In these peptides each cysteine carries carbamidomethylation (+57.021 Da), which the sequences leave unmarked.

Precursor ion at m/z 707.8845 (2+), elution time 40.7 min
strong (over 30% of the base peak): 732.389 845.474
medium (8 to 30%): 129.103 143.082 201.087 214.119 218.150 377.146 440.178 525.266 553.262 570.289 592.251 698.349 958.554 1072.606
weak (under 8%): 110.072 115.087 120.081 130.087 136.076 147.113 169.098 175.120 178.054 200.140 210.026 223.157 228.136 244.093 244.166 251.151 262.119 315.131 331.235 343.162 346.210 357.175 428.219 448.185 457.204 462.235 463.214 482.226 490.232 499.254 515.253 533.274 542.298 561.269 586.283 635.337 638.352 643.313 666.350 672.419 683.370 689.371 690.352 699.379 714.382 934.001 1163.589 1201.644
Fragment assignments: 147.113 is y1 +K; 218.150 is y2 +A; 346.210 is y4 +GA; 635.337 is y7 +STT; 732.389 is y8 +P; 845.474 is y9 +I; 958.554 is y10 +I; 1072.606 is y11 +N; 1201.644 is y12 +E; 143.082 is b2 +AA; 214.119 is b3 +A; 343.162 is b4 +E; 457.204 is b5 +N; 570.289 is b6 +I; 683.370 is b7 +I; 129.103 is y1-H2O; 130.087 is y1-NH3; 200.140 is y2-H2O; 714.382 is y8-H2O; 440.178 is b5-NH3; 553.262 is b6-NH3; 666.350 is b7-NH3; 115.087 is a2; 542.298 is a6; 201.087 is int AE; 228.136 is int NI; 244.093 is int EN; 315.131 is int AEN; 357.175 is int ENI
Match: AAAENIIPSTTGAAK
How sure: near certain, 99%
Calculated monoisotopic mass: 1413.7464 Da | Precursor mass error: +5.7 ppm | Share of listed intensity explained: 65% | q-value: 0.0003 | Protein: Glyceraldehyde-3-phosphate dehydrogenase (gap, A0ABT6TRD7) | Residues: 200-214 | Neutral mass: 1413.754 Da | Order taken from the database: S9-T11, G12-A13

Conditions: This one is from Cohnella sp. Recorded for this sample: strain: 56 VKM B-36720; genome: JAZDQE000000000; material: culture supernatant (secretome); extract: in-gel tryptic digest. The proteins underwent trypsin digestion. Tandem mass spectra were obtained on Q Exactive HF by means of HCD fragmentation.